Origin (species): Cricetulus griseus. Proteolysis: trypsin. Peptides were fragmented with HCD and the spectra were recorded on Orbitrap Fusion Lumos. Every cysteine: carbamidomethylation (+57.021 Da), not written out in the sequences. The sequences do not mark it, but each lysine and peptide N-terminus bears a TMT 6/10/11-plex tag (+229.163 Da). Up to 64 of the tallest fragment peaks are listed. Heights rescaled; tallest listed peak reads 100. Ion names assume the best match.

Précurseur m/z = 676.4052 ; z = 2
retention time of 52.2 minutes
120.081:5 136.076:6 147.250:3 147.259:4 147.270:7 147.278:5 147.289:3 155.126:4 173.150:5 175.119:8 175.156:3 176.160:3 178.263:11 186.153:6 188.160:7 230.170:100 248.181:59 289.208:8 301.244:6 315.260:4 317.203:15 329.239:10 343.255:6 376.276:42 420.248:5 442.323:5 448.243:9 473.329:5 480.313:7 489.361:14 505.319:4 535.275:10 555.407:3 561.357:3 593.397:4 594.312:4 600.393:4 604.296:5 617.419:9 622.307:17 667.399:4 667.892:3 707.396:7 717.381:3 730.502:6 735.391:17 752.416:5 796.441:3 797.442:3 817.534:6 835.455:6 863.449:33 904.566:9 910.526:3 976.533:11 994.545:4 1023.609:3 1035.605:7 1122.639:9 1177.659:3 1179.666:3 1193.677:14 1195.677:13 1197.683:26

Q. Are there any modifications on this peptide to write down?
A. Modifications to report: none.

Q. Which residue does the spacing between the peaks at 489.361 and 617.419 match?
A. The spacing of 128.058 matches glutamine (Q), whose residue mass is 128.059.

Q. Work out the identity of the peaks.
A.
376.276  y1
489.361  y2
617.419  y3
730.502  y4
817.534  y5
904.566  y6
1035.605  y7
317.203  b1
448.243  b2
535.275  b3
622.307  b4
735.391  b5
863.449  b6
976.533  b7
600.393  y3-NH3
604.296  b4-H2O
717.381  b5-H2O
289.208  a1
420.248  a2
594.312  a4
707.396  a5
835.455  a6
667.399  precursor-H2O++
667.892  precursor-NH3++
230.170  cleaved tag

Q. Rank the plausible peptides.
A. {"SMSSLQIK": 0.99}

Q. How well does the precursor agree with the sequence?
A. Using the theoretical m/z of 676.4046, one obtains an error of +0.9 ppm.

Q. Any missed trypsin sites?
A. Zero missed sites.

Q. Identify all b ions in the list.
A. b1, b2, b3, b4, b5, b6 and b7.

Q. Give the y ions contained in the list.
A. y1, y2, y3, y4, y5, y6 and y7.